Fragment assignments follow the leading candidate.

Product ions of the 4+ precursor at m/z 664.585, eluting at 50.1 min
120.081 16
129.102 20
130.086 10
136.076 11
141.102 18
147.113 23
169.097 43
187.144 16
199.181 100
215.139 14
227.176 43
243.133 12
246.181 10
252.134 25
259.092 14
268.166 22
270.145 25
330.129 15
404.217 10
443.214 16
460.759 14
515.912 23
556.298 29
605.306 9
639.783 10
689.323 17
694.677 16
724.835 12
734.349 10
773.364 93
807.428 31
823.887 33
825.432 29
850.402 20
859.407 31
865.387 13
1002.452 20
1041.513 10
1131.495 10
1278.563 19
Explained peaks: 147.113: y1, 246.181: y2, 605.306: y5, 734.349: y6, 865.387: y7, 1002.452: y8, 1131.495: y9, 1278.563: y10, 639.783: y10++, 689.323: y11++, 724.835: y12++, 773.364: y13++, 515.912: y13+++, 823.887: y14++, 859.407: y15++, 227.176: b2, 556.298: b5, 825.432: b8, 129.102: y1-H2O, 130.086: y1-NH3, 850.402: y15-H2O++, 1041.513: y19-H2O++, 807.428: b8-H2O, 199.181: a2, 141.102: int AP-CO, 169.097: int AP, 187.144: int TI-CO, 215.139: int TI, 243.133: int IE, 252.134: int PAT-H2O, 259.092: int EE, 268.166: int PAV, 270.145: int PAT, 330.129: int EEA, 443.214: int IEEA, 120.081: Imm-F
Top candidate: IIEEAPATIATPAVFEHMEQC(cam)AVK, probability 0.99
Molecular formula: C117H187N29O37S2
Calculated mass: 2654.3084 Da
Backbone bonds with an ion: 16 of 23
Protein match: Acetyl-CoA carboxylase 1 (ACACA, Q13085)
Residues: 387-410
Taxon: Homo sapiens
Stretches of unproven order: E3-A5, P6-T8, Q20-A22

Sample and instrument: Species of origin: Homo sapiens. The sample: strain: HEK293T; medium: DMEM with 10% fetal calf serum and 2 mM glutamine; method: Q Exactive, HCD, label-free. The protease here was trypsin. Tandem mass spectra were obtained by HCD.